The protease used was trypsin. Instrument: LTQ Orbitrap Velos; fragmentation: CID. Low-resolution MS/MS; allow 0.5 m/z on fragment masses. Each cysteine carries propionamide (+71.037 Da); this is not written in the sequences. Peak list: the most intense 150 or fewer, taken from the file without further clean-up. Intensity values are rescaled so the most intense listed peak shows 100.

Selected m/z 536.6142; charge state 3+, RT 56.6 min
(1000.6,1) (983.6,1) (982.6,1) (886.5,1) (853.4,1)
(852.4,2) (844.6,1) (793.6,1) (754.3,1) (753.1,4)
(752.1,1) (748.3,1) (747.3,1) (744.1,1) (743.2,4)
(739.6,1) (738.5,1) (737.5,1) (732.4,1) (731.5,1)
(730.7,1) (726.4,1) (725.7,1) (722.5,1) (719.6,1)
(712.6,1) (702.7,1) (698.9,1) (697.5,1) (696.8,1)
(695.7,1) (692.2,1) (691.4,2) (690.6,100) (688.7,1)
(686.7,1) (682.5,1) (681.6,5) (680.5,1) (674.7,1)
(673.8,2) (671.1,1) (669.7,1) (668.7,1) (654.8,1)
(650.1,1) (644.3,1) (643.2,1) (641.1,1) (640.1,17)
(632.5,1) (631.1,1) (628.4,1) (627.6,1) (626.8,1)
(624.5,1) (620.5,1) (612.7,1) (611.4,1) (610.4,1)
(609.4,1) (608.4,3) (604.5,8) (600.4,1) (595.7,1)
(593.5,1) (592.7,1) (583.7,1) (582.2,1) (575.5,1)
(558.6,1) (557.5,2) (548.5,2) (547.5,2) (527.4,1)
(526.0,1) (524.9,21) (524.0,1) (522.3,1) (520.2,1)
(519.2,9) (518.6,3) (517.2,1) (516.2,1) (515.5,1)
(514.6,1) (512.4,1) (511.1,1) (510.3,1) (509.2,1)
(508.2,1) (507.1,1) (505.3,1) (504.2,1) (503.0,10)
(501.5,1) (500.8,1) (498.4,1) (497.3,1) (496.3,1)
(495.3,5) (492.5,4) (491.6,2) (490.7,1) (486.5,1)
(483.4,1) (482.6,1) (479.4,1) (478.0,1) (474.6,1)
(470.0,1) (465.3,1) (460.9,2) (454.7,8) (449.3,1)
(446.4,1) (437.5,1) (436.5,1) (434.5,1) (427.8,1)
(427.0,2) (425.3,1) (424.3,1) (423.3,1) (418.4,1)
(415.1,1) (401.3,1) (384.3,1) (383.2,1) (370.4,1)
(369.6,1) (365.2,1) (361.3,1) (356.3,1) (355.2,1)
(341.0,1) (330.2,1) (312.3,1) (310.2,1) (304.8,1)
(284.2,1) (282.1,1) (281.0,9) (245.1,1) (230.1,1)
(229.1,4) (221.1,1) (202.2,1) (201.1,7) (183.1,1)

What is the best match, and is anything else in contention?
DLTANLKDELANYK
Match confidence: 99%
Also possible: none found

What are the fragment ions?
[(229.1, "b2"), (495.3, "y4"), (496.3, "y4 13C"), (557.5, "b10++"), (604.5, "y10++"), (608.4, "y5"), (609.4, "y5 13C"), (640.1, "y11++"), (690.6, "y12++"), (852.4, "y7"), (853.4, "y7 13C")]

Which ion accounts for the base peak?
m/z 690.6 represents y12++, namely the last 12 residues (TANLKDELANYK), charge 2+.